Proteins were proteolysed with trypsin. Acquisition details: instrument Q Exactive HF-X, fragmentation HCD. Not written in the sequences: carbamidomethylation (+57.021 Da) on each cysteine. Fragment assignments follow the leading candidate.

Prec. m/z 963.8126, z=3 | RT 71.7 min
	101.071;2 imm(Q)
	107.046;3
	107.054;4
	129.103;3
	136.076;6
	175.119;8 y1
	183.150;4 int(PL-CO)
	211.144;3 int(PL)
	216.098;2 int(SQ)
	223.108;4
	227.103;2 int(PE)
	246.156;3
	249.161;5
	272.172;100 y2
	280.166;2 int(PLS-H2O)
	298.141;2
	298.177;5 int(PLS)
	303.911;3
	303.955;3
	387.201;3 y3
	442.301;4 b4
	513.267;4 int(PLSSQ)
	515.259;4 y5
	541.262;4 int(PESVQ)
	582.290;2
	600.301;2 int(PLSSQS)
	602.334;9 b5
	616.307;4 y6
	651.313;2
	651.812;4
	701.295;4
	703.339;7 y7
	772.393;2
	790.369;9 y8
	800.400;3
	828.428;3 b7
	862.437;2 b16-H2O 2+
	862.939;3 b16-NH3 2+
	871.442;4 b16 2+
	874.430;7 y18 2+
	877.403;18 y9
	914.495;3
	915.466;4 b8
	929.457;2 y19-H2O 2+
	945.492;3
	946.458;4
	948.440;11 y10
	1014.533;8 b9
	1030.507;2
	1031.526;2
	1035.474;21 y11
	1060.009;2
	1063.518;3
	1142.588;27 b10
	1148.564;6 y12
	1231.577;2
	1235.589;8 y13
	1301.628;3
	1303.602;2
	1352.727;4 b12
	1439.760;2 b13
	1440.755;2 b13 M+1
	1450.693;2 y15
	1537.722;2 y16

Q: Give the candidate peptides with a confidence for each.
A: KLTVCPESVQPLSSQSLSASSSTGADPR - near certain, 99%